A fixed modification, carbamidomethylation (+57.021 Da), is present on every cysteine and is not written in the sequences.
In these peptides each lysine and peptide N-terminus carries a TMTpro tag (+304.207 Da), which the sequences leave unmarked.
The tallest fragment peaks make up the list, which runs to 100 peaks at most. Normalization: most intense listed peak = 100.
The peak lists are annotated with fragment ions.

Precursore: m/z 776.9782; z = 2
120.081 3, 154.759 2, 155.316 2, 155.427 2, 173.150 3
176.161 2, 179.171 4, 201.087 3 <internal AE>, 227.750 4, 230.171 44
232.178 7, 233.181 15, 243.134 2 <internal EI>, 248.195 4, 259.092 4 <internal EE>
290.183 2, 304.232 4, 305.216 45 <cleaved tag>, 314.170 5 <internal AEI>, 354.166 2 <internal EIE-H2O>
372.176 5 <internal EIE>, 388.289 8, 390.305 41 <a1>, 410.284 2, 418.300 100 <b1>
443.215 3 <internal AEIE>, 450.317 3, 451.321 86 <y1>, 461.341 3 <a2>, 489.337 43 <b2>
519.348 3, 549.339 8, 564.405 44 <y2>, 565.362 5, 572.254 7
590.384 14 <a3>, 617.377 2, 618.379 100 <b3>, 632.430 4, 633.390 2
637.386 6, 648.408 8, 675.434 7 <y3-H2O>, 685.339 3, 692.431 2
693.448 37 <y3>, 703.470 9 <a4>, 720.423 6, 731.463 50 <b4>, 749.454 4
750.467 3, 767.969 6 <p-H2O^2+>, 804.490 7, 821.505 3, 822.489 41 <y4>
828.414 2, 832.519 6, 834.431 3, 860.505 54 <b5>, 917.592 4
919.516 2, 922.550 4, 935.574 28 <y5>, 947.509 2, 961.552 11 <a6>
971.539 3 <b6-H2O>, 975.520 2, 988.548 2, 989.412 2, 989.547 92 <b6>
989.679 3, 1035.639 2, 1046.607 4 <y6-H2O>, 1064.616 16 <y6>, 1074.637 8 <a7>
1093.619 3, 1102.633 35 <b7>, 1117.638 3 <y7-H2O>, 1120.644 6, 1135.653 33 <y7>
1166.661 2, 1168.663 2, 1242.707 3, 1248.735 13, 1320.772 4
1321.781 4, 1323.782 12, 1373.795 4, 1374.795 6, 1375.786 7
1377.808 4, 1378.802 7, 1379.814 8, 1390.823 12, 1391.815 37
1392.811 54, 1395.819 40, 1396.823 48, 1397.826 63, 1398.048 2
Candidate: LAEIEEIK - confident
Mods: only the fixed ones
Formula: C58[13C]14H123N11[15N]4O21
Precursor mass error: +3.2 ppm
Intensity explained: 63%
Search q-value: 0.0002
Order taken from the database: none

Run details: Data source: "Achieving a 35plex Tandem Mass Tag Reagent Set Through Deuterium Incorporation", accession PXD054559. The sample material stems from Homo sapiens. The sample: material: cells. Digestion protease: trypsin. Frag. method: HCD.